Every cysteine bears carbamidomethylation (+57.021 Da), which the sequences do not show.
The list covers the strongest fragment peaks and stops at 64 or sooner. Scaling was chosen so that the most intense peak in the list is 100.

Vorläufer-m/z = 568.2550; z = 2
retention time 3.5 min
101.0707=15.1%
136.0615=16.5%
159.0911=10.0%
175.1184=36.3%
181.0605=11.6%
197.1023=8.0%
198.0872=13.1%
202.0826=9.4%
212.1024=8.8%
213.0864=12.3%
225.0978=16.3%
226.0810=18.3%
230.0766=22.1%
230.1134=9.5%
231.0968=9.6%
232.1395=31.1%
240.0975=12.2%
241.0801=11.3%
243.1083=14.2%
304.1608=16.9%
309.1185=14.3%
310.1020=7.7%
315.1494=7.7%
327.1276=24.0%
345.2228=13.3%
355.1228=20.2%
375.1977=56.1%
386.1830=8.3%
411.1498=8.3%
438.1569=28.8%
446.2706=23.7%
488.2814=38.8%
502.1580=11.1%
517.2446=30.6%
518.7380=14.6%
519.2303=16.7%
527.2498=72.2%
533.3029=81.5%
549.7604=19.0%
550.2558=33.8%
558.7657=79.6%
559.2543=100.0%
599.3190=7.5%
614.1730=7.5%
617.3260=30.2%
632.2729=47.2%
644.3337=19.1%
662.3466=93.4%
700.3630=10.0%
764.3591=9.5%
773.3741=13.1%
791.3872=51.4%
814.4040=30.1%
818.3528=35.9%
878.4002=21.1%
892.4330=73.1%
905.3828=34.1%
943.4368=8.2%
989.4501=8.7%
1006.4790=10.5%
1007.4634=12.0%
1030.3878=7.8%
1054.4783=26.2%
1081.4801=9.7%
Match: QENM(ox)ELAER (confidence 0.99)
Mods: oxidation on M4; Molecular formula: C44H74N14O19S; Precursor mass error: -1.8 ppm; Bonds covered: 7 of 8; Residues whose order the peaks leave open: Q1-E2
Interpreted peaks: 559.2543 parent-H2O^2+, 375.1977 y3, 488.2814 y4, 175.1184 y1, 617.3260 y5, 814.4040 y7-CH4SO, 878.4002 y7, 355.1228 b3-NH3, 304.1608 y2, 101.0707 a1, 240.0975 b2-H2O, 241.0801 b2-NH3, 502.1580 b4-NH3, 700.3630 y6-CH4SO, 764.3591 y6, 230.1134 a2, 599.3190 y5-H2O
Another precursor seems to contribute: QNTEESTIGR/2 at m/z 567.77, with 232.1395 y2, 243.1083 b2, 345.2228 y3, 446.2706 y4, 533.3029 y5, 662.3466 y6, 791.3872 y7, 892.4330 y8, 1006.4790 y9

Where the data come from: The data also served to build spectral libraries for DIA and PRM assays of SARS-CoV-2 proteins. The proteins underwent trypsin digestion. The experiment used Orbitrap Fusion Lumos as its mass spectrometer.